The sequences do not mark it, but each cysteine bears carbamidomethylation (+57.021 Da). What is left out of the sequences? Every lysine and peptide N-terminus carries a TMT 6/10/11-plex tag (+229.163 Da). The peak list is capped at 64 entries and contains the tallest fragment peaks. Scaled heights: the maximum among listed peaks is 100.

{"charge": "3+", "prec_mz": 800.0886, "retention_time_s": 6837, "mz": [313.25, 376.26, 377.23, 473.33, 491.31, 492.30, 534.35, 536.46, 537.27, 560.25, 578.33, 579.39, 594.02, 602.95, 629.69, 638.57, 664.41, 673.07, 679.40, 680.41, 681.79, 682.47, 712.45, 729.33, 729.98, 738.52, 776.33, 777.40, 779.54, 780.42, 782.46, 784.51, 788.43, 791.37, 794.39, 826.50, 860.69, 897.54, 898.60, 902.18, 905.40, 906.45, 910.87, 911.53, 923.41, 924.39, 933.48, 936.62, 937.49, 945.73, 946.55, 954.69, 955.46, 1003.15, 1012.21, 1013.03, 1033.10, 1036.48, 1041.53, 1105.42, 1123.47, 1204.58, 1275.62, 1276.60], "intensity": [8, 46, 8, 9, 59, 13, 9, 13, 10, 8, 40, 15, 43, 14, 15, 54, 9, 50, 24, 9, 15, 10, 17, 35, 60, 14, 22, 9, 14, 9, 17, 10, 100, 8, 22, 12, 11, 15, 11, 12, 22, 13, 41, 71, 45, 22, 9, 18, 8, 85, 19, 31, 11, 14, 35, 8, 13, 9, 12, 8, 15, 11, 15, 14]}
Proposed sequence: LGAGALNAGSYASLEDTSDK
Confidence in the match: 0.99
Modifications: only the fixed ones
Theoretical neutral mass: 2397.2429 Da
Explained intensity: 65%
Protein match: CLIP-associating protein 2 (CLASP2, O75122)
Location: 395-414
Precursor neutral mass: 2397.244 Da
Residues whose order the peaks leave open: L1-L6, G9-S10
Annotation: 376.26 y1 | 377.23 y1 isotope | 473.33 y2-H2O | 491.31 y2 | 492.30 y2 isotope | 560.25 y3-H2O | 578.33 y3 | 579.39 y3 isotope | 594.02 b11-H2O²⁺ | 602.95 b11²⁺ | 638.57 b12²⁺ | 673.07 b13-H2O²⁺ | 679.40 y4 | 680.41 y4 isotope | 681.79 b13²⁺ | 712.45 b6 | 729.33 b14-H2O²⁺ | 738.52 b14²⁺ | 794.39 y5 | 826.50 b7 | 860.69 b16²⁺ | 897.54 b8 | 898.60 b8 isotope | 902.18 b17-H2O²⁺ | 905.40 y6-H2O | 910.87 b17²⁺ | 923.41 y6 | 924.39 y6 isotope | 945.73 b18-H2O²⁺ | 954.69 b18²⁺ or b9 | 1003.15 b19-H2O²⁺ | 1012.21 b19²⁺ | 1036.48 y7 | 1041.53 b10 | 1105.42 y8-H2O | 1123.47 y8 | 1204.58 b11 | 1275.62 b12 | 1276.60 b12 isotope

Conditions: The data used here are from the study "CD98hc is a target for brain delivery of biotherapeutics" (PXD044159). Biological source: Homo sapiens. Proteins were proteolysed with trypsin. Setup: Orbitrap Fusion, CID. Fragment tolerance: 0.5 m/z.